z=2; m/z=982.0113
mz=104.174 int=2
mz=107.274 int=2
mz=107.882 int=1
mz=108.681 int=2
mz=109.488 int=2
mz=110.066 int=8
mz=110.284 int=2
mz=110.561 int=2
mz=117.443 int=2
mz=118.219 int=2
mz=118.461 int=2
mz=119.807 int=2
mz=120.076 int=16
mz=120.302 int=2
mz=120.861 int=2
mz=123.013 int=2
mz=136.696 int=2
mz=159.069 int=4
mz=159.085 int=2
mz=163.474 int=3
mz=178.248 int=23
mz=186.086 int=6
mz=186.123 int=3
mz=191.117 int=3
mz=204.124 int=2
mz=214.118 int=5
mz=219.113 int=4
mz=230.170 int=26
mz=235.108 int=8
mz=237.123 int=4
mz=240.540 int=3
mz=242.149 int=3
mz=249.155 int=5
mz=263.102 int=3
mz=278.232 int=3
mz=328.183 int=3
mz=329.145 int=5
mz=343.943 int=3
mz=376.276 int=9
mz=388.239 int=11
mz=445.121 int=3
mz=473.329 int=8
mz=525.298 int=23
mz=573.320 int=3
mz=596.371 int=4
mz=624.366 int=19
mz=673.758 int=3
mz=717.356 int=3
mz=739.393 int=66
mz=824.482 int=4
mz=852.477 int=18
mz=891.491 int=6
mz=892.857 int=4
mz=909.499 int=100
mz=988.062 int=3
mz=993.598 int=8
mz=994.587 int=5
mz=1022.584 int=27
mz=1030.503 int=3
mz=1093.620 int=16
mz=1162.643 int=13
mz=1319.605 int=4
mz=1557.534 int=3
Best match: (tmt)-GTHVDLGLASANVDFAF
ID confidence: firm
Lower-ranked matches: none close
Modifications: a TMT 6/10/11-plex tag on the N-terminus | Formula: C86[13C]4H136N21[15N]O27 | Theoretical neutral mass: 1962.0050 Da | Explained intensity: 71% | Bonds covered: 9 of 16 | Order not shown by the fragments: G1-T2, S10-F15, A16-F17
Fragment annotation:
internal AN: 186.09
internal NV-CO: 186.12
internal NV: 214.12
y2-H2O: 219.11
tag ion: 230.17
internal DF-CO: 235.11
y2: 237.12
internal GLA: 242.15
internal DF: 263.10
internal NVD: 329.15
b2: 388.24
b3: 525.30
a4: 596.37
b4: 624.37
b5: 739.39
a6: 824.48
b6: 852.48
b7-H2O: 891.49
b7: 909.50
a8: 994.59
b8: 1022.58
b9: 1093.62
b10-H2O: 1162.64

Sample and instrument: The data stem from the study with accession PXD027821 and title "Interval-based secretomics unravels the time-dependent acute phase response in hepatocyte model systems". The analysed material came from Homo sapiens. The sample: material: secretome (cell culture supernatant). The digesting enzyme was trypsin. Note that the instrument was Q Exactive.